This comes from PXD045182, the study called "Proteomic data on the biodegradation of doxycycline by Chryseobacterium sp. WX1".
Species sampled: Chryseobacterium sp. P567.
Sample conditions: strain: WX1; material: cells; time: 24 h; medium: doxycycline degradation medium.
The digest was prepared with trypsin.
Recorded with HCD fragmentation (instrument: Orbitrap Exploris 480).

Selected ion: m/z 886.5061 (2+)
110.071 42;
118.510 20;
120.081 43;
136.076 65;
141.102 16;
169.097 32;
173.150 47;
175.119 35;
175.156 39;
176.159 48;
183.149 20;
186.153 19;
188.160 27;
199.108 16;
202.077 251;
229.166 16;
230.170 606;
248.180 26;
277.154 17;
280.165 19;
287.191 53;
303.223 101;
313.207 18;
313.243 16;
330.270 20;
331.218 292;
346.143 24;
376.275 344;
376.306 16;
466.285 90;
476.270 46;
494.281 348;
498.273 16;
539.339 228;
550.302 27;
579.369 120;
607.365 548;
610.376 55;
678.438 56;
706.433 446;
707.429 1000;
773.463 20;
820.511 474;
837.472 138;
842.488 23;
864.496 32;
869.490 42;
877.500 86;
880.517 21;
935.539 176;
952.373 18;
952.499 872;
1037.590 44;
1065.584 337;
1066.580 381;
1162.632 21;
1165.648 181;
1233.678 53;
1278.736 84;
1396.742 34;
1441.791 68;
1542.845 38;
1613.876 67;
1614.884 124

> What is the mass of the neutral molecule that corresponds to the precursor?
1770.998 Da, the result of (m/z minus 1.00728) times 2.

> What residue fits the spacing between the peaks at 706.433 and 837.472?
Spacing 131.039 -> methionine (M), residue mass 131.040.

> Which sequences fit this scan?
[TMT6plex]-TYLVMDLPAYK[TMT6plex], firm

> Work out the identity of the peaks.
136.076 (Imm-Y); 141.102 (int. PA-28); 169.097 (int. PA); 230.170 (whole tag); 277.154 (int. YL); 303.223 (a1); 331.218 (b1); 346.143 (int. VMD); 376.275 (y1); 466.285 (a2); 476.270 (b2-18); 494.281 (b2); 539.339 (y2); 579.369 (a3); 607.365 (b3); 610.376 (y3); 678.438 (a4); 706.433 (b4); 707.429 (y4); 820.511 (y5); 837.472 (b5); 877.500 (prec-18^2); 935.539 (y6); 952.499 (b6); 1037.590 (a7); 1065.584 (b7); 1066.580 (y7); 1162.632 (b8); 1165.648 (y8); 1233.678 (b9); 1278.736 (y9); 1396.742 (b10); 1441.791 (y10)

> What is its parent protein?
Ferrous iron transport protein B (feoB, A0A5R9PV54, Chryseobacterium indologenes), residues 480 to 490 (other genes whose proteins hold it: 1).

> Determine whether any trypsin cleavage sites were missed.
It has none.

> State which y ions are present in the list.
y1, y2, y3, y4, y5, y6, y7, y8, y9 and y10.